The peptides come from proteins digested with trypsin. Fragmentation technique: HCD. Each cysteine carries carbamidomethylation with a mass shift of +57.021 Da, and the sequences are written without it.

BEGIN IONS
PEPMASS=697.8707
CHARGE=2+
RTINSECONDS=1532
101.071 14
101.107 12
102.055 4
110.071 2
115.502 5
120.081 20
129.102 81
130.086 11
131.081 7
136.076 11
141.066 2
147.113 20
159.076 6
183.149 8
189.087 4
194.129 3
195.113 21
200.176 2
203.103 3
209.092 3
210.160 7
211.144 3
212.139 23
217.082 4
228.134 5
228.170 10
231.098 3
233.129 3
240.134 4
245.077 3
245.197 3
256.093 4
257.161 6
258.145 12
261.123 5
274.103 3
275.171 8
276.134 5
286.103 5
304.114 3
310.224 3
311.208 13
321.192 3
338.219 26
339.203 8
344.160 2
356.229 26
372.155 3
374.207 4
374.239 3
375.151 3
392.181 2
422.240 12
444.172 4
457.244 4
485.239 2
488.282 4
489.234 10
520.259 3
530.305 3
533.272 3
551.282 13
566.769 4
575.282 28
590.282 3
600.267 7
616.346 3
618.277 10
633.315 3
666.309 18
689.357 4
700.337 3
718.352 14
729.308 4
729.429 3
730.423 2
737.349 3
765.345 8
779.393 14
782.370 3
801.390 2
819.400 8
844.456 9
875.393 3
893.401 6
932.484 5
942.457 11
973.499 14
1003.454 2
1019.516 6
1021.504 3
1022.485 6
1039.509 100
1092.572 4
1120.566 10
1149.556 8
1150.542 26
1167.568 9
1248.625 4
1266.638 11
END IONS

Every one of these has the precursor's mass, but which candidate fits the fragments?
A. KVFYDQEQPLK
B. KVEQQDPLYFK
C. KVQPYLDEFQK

Candidate C, KVQPYLDEFQK. Count the b and y ions that match: 5 for A, 7 for B and 19 for C.

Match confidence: 99%
Fragment matches: {"immonium Q": 101.07, "a1": 101.11, "immonium E": 102.06, "immonium F": 120.08, "y1-H2O": 129.10, "y1-NH3": 130.09, "immonium Y": 136.08, "y1": 147.11, "a2": 200.18, "b2-H2O": 210.16, "b2-NH3": 211.14, "int DE-CO": 217.08, "int VQ": 228.13, "b2": 228.17, "int PY-CO": 233.13, "int DE": 245.08, "y2-H2O": 257.16, "y2-NH3": 258.15, "int PY": 261.12, "y2": 275.17, "int FQ": 276.13, "b3-H2O": 338.22, "b3-NH3": 339.20, "b3": 356.23, "int PYL": 374.21, "int YLD": 392.18, "y3": 422.24, "int PYLD": 489.23, "y8^2": 520.26, "y4-H2O": 533.27, "y4": 551.28, "y9-H2O^2": 575.28, "b5": 616.35, "int PYLDE": 618.28, "y5": 666.31, "prec-NH3^2": 689.36, "b6": 729.43, "int PYLDEF": 765.35, "y6": 779.39, "b7": 844.46, "y7": 942.46, "b8": 973.50, "y8-H2O": 1021.50, "y8-NH3": 1022.49, "y8": 1039.51, "a9": 1092.57, "b9": 1120.57, "y9-H2O": 1149.56, "y9-NH3": 1150.54, "y9": 1167.57, "b10": 1248.63, "y10": 1266.64}